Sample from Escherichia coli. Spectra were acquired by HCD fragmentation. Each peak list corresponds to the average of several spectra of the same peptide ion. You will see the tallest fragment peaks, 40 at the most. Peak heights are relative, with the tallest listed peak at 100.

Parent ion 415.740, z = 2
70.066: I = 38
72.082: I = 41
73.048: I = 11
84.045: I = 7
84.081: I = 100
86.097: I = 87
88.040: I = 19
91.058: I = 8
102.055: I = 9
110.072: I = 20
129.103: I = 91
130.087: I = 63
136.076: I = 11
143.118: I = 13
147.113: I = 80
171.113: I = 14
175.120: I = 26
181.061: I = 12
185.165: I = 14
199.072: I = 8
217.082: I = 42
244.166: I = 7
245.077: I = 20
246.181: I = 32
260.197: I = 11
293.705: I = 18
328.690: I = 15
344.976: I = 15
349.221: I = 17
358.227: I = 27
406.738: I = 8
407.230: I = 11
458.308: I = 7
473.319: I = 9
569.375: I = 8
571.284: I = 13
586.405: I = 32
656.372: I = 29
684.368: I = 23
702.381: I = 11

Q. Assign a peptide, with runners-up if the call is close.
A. DELRGLK (99%)

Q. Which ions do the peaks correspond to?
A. 147.113 y1, 260.197 y2, 473.319 y4, 586.405 y5, 293.705 y5++, 358.227 y6++, 245.077 b2, 571.284 b5, 684.368 b6, 129.103 y1-H2O, 130.087 y1-NH3, 569.375 y5-NH3, 349.221 y6-H2O++, 88.040 a1, 217.082 a2, 656.372 a6, 406.738 p-H2O++, 407.230 p-NH3++, 143.118 internal GL-CO, 171.113 internal GL, 84.045 Imm-E-H2O, 84.081 Imm-K-NH3, 86.097 Imm-L/I, 102.055 Imm-E